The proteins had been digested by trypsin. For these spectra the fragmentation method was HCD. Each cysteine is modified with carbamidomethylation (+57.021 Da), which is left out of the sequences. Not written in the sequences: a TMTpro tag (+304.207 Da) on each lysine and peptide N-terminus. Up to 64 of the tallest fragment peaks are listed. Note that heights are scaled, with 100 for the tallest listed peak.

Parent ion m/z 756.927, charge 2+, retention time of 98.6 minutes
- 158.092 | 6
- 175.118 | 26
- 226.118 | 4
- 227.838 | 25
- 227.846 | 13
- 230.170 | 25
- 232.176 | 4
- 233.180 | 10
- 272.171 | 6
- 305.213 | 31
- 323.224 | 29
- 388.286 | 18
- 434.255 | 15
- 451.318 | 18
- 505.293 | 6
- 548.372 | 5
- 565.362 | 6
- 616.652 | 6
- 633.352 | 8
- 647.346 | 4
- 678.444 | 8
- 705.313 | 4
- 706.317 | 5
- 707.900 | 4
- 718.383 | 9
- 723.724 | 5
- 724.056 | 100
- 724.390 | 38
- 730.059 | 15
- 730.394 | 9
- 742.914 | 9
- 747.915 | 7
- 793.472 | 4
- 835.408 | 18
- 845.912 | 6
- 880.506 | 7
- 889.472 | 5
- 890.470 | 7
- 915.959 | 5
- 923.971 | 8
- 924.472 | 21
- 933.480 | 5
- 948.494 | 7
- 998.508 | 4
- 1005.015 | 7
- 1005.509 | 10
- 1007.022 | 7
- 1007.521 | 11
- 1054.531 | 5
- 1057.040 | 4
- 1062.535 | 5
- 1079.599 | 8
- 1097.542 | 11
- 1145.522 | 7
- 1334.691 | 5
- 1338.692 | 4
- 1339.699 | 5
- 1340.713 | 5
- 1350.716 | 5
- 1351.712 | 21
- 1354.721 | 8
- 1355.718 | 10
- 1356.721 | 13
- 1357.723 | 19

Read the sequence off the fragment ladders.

The neutral mass is 1511.839 Da for the 2+ precursor at m/z 756.927.

Stepping through the y ions from the C-terminus, beginning from water plus a proton (19.018):
y1 451.318: +432.300 = K(+304.21)
y2 565.362: +114.044 = N
y3 678.444: +113.082 = L/I
y4 793.472: +115.028 = D
y5 880.506: +87.034 = S
y7 1079.599: +199.093 = a gap that may be A + Q (this step gives no order)
Spacing between the final y ion and MH+: 433.25 = E with the terminal +304.21

From a start of one proton (1.007), the b ions read from the N-terminal end:
b1 434.255: +433.248 = E with the terminal +304.21
b2 505.293: +71.038 = A
b3 633.352: +128.059 = Q
b5 835.408: +202.056 = a gap that may be D + S (this step gives no order)
b6 948.494: +113.086 = L/I
b7 1062.535: +114.041 = N
Subtracting water and the last b ion from MH+: 432.30 = K(+304.21)

EAQSDLNK is the matched peptide, and its calculated mass is 1511.844 Da. Caveat: nothing in these steps tells L from I.

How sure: firm
Fragment annotation:
| m/z | ion |
|---|---|
| 305.213 | tag ion |
| 434.255 | b1 |
| 451.318 | y1 |
| 505.293 | b2 |
| 565.362 | y2 |
| 633.352 | b3 |
| 678.444 | y3 |
| 747.915 | parent-H2O++ |
| 793.472 | y4 |
| 835.408 | b5 |
| 880.506 | y5 |
| 948.494 | b6 |
| 1062.535 | b7 |
| 1079.599 | y7 |